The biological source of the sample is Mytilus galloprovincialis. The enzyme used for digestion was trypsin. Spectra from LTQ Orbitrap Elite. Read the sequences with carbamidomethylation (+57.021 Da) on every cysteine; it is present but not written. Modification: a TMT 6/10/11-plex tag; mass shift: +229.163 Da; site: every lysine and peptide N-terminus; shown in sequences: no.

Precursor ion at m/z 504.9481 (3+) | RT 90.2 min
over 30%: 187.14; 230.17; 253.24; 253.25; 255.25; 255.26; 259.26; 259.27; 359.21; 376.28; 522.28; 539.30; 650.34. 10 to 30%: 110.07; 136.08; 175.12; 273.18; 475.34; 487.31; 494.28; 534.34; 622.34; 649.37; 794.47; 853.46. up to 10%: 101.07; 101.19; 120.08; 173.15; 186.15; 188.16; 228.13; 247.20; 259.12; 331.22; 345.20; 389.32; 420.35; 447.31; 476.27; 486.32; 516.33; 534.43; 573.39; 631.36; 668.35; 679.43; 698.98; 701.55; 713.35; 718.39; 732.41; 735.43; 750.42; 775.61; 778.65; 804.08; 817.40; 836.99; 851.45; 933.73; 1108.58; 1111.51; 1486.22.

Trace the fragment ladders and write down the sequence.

Neutral precursor mass: 1511.822 Da, from m/z 504.9481 at charge 3+.

Starting from water plus a proton (19.018), the y series reads from the C-terminus:
y1 376.28: +357.26 = K(+229.16)
y2 447.31: +71.03 = A
y3 534.34: +87.03 = S
y4 649.37: +115.03 = D
y5 750.42: +101.05 = T
Between the last y ion and the whole peptide (MH+): 762.41 = an unresolved gap

b ladder, read from the N-terminal end, beginning with a proton (1.007):
b1 359.21: +358.20 = E with the terminal +229.16
b2 522.28: +163.07 = Y
b3 650.34: +128.06 = Q

b 650.34 plus y 750.42 differs from the neutral mass plus two protons by 113.08 = L/I

EYQLTDSAK is the matched peptide, and its calculated mass is 1511.824 Da. These steps cannot tell L from I.

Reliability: confident
Identified fragments: 101.07 imm Q, 136.08 imm Y, 230.17 tag ion, 331.22 a(1), 359.21 b(1), 376.28 y(1), 447.31 y(2), 494.28 a(2), 516.33 y(3)-H2O, 522.28 b(2), 534.34 y(3), 622.34 a(3), 631.36 y(4)-H2O, 649.37 y(4), 650.34 b(3), 732.41 y(5)-H2O, 750.42 y(5)